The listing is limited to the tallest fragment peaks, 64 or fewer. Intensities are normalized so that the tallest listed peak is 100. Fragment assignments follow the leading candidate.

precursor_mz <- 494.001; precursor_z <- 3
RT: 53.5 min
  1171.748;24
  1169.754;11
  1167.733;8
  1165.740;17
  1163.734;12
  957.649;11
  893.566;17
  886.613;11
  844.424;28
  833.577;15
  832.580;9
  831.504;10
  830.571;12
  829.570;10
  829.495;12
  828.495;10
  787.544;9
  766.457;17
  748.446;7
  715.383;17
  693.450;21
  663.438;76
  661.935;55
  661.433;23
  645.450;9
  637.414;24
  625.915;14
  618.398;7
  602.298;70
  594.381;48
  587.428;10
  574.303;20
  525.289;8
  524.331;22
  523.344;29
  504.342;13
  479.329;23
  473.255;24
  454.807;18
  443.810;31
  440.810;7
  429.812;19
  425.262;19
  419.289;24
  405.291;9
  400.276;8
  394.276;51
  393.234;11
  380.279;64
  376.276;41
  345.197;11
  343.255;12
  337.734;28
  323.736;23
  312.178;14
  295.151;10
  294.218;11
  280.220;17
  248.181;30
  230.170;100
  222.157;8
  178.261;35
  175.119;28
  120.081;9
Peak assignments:
ion	m/z
y1+ +K[TMT6plex]	376.276
y2+ +F	523.344
y3+ +A	594.381
y4+ +V	693.450
y6+ +SL	893.566
b1+ +[TMT6plex]-K[TMT6plex]	587.428
b1++	294.218
b2++ +S	337.734
b3+ +L	787.544
b3++	394.276
b4+ +V	886.613
b4++	443.810
b5+ +A	957.649
b5++	479.329
imm F	120.081
whole tag	230.170
Leading candidate: [TMT6plex]-K[TMT6plex]SLVAFK[TMT6plex]
Confidence in the match: confident, 99%
Mods: a TMT 6/10/11-plex tag on the N-terminus, a TMT 6/10/11-plex tag on K1 and a TMT 6/10/11-plex tag on K7; Molecular formula: C62[13C]12H125N12[15N]3O15; Theoretical neutral mass: 1478.9793 Da; Intensity explained: 32%; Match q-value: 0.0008; Residues whose order the peaks leave open: none

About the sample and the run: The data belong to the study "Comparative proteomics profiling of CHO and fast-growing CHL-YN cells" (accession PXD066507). The sample comes from Cricetulus griseus. Recorded for this sample: tmt channels: CHO-K1-IgG cells, CHL-YN-IgG cells, lung tissue (triplicates); fraction: 23. The proteins had been digested by trypsin. Instrument: Orbitrap Fusion Lumos, HCD.